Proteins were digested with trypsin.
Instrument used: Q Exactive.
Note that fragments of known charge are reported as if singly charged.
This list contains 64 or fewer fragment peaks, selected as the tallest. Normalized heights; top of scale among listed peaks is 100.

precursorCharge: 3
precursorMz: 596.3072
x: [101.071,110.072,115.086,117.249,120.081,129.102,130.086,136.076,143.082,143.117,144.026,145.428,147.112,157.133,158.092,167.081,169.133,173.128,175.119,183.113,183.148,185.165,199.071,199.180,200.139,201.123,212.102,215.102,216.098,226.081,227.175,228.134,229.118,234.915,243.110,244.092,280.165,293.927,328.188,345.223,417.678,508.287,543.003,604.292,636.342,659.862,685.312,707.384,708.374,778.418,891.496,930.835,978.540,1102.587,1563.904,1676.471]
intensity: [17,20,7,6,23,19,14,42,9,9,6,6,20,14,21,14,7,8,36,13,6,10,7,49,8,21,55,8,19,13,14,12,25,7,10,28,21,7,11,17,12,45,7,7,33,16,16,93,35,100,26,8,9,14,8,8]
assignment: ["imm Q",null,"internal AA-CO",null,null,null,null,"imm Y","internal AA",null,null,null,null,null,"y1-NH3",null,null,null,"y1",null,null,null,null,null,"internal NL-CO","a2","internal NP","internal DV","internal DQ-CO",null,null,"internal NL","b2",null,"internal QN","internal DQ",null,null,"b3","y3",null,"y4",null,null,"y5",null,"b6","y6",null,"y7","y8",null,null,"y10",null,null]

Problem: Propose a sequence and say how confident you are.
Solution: IDVDQNPNLAAQYGIR [99%]